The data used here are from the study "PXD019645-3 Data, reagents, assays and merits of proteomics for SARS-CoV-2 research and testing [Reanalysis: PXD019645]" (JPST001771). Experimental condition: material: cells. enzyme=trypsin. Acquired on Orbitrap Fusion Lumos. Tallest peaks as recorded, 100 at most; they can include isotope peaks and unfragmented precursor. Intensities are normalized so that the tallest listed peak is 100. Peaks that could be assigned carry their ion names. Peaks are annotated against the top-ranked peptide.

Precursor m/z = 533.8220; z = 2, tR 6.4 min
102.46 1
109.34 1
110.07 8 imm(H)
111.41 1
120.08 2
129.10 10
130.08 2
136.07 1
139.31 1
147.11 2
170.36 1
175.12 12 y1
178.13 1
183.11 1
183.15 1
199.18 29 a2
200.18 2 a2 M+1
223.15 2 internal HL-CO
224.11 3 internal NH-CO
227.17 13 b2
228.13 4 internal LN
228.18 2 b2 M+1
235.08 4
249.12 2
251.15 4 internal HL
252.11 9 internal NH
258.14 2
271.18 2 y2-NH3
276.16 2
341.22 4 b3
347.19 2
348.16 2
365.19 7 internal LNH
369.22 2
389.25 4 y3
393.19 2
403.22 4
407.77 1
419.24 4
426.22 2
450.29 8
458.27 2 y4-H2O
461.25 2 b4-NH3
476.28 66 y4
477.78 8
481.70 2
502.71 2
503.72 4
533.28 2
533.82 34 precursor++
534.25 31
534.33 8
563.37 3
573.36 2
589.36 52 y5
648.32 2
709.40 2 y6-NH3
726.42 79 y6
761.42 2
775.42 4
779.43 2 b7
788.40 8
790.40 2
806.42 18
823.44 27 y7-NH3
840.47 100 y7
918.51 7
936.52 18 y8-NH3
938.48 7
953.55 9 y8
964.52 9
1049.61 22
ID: ILNHLSTLR
Est. probability: 0.99
Calculated mass: 1065.6295 Da | Precursor error: -0.0 ppm | Explained intensity: 71% | Neutral mass: 1065.629 Da